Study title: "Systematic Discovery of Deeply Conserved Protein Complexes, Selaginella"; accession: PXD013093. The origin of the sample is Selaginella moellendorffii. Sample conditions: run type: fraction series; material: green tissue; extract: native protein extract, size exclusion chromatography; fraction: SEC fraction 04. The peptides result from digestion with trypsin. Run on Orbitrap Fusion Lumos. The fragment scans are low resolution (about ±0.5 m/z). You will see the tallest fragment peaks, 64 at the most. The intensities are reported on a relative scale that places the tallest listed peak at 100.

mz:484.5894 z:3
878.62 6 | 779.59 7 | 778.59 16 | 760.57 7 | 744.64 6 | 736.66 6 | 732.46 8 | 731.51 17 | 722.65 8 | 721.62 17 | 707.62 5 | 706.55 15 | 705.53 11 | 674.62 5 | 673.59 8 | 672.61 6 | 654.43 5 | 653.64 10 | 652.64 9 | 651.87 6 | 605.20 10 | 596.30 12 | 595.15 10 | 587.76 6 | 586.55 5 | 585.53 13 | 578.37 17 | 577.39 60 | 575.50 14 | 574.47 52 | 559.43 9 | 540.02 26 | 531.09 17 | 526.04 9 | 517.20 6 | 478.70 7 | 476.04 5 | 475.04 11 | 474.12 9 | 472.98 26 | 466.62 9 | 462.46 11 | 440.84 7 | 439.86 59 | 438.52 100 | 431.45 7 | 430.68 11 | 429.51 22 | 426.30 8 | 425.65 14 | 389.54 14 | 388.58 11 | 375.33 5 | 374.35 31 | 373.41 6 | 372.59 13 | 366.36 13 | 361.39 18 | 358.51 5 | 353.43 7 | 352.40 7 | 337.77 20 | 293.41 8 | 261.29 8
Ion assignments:
mz,ion
261.29,y2
374.35,y3
574.47,y5
721.62,y6
361.39,y6^2
778.59,y7
438.52,y8^2
605.20,y11^2
577.39,b5
337.77,b6^2
731.51,b7
366.36,b7^2
878.62,b8
439.86,b8^2
540.02,b10^2
653.64,b12^2
760.57,y7-H2O
429.51,y8-H2O^2
559.43,b5-H2O
375.33,y3 M+1
575.50,y5 M+1
578.37,b5 M+1
722.65,y6 M+1
732.46,b7 M+1
779.59,y7 M+1
Candidate: DKEGFPGFSLINK - firm
Formula: C67H102N16O20
Theoretical neutral mass: 1450.7456 Da
Error: +0.5 ppm
Matched intensity: 61%
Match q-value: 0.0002
Protein: Uncharacterized protein (SELMODRAFT_140053, D8QNI7)
Taxon: Selaginella moellendorffii
Observed mass: 1450.746 Da